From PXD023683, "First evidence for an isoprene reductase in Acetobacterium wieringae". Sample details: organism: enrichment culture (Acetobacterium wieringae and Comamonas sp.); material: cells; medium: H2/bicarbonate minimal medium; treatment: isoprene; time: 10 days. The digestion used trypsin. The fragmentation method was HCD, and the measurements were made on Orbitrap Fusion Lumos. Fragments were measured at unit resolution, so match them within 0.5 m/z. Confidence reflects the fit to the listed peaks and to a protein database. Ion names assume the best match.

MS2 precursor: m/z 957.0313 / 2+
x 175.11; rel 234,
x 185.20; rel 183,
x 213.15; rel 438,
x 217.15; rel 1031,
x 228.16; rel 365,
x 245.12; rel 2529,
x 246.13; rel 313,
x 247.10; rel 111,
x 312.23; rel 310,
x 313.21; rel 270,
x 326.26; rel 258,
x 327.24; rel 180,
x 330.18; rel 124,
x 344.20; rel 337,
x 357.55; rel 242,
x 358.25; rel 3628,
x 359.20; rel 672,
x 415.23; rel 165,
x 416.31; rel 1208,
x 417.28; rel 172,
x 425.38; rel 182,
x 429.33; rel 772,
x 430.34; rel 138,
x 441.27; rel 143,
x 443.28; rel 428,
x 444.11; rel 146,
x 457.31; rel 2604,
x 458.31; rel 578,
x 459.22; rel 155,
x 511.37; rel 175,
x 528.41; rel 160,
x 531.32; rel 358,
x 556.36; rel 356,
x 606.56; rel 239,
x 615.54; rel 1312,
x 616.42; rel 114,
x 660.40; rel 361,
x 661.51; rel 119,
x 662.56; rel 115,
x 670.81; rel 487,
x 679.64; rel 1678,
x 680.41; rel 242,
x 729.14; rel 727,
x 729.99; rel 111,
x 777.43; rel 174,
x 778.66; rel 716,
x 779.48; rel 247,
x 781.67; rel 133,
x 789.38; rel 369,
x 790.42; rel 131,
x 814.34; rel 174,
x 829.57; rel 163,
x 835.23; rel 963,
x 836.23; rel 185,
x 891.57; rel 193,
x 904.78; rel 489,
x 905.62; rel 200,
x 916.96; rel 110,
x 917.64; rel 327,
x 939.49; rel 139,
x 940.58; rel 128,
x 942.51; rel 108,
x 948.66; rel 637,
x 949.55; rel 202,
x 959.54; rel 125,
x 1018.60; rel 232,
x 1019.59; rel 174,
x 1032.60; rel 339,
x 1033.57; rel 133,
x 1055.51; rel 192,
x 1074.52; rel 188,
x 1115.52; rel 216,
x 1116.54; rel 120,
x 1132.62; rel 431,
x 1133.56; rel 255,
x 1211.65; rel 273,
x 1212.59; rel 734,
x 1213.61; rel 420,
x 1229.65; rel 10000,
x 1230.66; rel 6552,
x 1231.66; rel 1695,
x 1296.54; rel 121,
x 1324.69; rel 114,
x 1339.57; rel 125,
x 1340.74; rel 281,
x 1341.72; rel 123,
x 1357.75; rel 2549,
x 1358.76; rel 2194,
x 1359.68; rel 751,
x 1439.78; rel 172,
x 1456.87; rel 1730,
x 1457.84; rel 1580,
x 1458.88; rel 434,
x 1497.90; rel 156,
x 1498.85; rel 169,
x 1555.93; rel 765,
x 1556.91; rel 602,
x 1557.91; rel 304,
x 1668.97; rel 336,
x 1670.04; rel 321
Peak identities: y1 +R at 175.11 | y3 +IQ at 416.31 | y4 +D at 531.32 | y5 +E at 660.40 | y6 +E at 789.38 | y7 +K at 917.64 | y8 +T at 1018.60 | y9 +N at 1132.62 | y10 +P at 1229.65 | y10²⁺ at 615.54 | y11 +K at 1357.75 | y11²⁺ at 679.64 | y12 +V at 1456.87 | y12²⁺ at 729.14 | y13 +V at 1555.93 | y13²⁺ at 778.66 | y14 +I at 1668.97 | y14²⁺ at 835.23 | b2 +MI at 245.12 | b3 +I at 358.25 | b4 +V at 457.31 | b5 +V at 556.36 | y9-NH3 at 1115.52 | y10-H2O at 1211.65 | y10-NH3 at 1212.59 | y11-NH3 at 1340.74 | b2-NH3 at 228.16 | a2 at 217.15 | a4 at 429.33 | b3 M+1 at 359.20 | y3 M+1 at 417.28 | b4 M+1 at 458.31 | y5 M+1 at 661.51 | y6 M+1 at 790.42 | y8 M+1 at 1019.59 | y9-NH3 M+1 at 1116.54 | y9 M+1 at 1133.56 | y10-NH3 M+1 at 1213.61 | y10 M+1 at 1230.66 | y11-NH3 M+1 at 1341.72 | y11 M+1 at 1358.76 | y12 M+1 at 1457.84 | y13 M+1 at 1556.91 | y14 M+1 at 1670.04
Suggested sequence: MIIVVKPNTKEEDIQR (confidence 99%)
Elemental formula: C83H145N23O26S; Error: +1.5 ppm; Intensity explained: 78%; Bonds covered: 13 of 15